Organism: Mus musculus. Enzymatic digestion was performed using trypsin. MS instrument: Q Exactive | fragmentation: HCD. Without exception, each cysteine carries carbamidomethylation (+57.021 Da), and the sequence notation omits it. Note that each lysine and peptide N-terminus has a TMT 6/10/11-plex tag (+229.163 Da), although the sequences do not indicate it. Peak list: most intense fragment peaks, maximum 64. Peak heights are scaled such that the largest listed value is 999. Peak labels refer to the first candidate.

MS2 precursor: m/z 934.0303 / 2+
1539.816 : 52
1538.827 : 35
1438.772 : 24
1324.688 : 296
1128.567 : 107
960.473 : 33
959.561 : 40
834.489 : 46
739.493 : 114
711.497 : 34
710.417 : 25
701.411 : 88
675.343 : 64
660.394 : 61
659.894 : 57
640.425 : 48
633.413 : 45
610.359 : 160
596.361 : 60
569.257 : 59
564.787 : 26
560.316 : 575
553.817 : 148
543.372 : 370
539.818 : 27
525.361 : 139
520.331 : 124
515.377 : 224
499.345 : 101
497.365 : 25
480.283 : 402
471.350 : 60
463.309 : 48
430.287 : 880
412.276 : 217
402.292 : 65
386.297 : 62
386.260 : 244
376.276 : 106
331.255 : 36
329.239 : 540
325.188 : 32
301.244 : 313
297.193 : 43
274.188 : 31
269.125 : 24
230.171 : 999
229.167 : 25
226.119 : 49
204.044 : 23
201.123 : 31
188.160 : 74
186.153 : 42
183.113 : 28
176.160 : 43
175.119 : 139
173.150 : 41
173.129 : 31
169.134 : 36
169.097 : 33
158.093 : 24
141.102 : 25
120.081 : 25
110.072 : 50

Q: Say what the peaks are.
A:
y(1) +R: 175.119
y(2) +V: 274.188
y(5) +GQT: 560.316
y(6) +D: 675.343
y(9) +GVE: 960.473
y(11) +PA: 1128.567
y(11)++: 564.787
y(13) +PV: 1324.688
y(15) +TI: 1538.827
b(1) +V: 329.239
b(2) +T: 430.287
b(3) +I: 543.372
b(4) +P: 640.425
b(5) +V: 739.493
y(1)-NH3: 158.093
b(2)-H2O: 412.276
b(3)-H2O: 525.361
a(1): 301.244
a(2): 402.292
a(3): 515.377
a(5): 711.497
internal-PA-CO: 141.102
internal-PA: 169.097
internal-TV-CO: 173.129
internal-TV-H2O: 183.113
internal-TV: 201.123
internal-PAG: 226.119
internal-VPAG: 325.188
internal-PAGVED: 569.257
intact tag: 230.171

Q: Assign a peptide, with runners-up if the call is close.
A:
  VTIPVPAGVEDGQTVR (high)

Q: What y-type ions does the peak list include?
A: y1, y2, y5, y6, y9, y11, y13 and y15.

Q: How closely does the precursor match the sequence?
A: Theoretical m/z 934.0280; mass error +2.5 ppm.

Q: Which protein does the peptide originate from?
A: DnaJ homolog subfamily A member 3, mitochondrial (Dnaja3, Q99M87), residues 304 to 319.